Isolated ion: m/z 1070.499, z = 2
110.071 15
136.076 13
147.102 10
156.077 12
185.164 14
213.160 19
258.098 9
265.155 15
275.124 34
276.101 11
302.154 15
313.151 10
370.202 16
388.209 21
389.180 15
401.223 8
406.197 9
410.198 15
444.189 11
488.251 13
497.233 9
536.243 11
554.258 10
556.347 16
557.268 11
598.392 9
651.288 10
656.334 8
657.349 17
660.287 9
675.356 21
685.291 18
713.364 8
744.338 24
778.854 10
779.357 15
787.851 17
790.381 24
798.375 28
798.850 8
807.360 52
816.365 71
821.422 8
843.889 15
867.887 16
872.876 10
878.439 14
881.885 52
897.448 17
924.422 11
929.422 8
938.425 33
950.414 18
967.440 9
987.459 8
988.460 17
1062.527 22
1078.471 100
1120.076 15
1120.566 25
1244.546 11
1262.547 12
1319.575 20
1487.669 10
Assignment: HHISTVDC(+57.02)QPSGPASGMLVF
Chance of being right: 99%
Matched intensity: 69%
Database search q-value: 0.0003
Neutral mass: 2138.983 Da
Cleavage: one end was not made by the enzyme
Order not fixed by the main ion series: S4-V6, P10-S11, P13-A14, V19-F20
Explained peaks:
y2+: 265.16
y8+: 821.42
y9+: 878.44
y11+: 1062.53
b2+: 275.12
b3+: 388.21
b6+: 675.36
b7+: 790.38
b8+: 950.41
b9+: 1078.47
b11+: 1262.55
b12+: 1319.58
b12++: 660.29
b14+: 1487.67
b14++: 744.34
b15++: 787.85
b16++: 816.37
b17++: 881.89
b18++: 938.43
b3-H2O+: 370.20
b6-H2O+: 657.35
b11-H2O+: 1244.55
b12-H2O++: 651.29
b15-H2O++: 778.85
b16-H2O++: 807.36
b17-H2O++: 872.88
b18-H2O++: 929.42
int LV-CO: 185.16
int LV: 213.16
int SGM: 276.10
int GML: 302.15
int QPS: 313.15
int GMLV: 401.22
int PASGM: 444.19
int PSGPAS: 497.23
Imm-H: 110.07
b15-H2O++ M+1: 779.36

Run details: Source species: Arabidopsis thaliana. Recorded for this sample: material: anthers; time: flower stage 12-15; genotype: wild type; extract: anti-FLAG immunoprecipitation. Protease used: trypsin. Acquired on LTQ with HCD.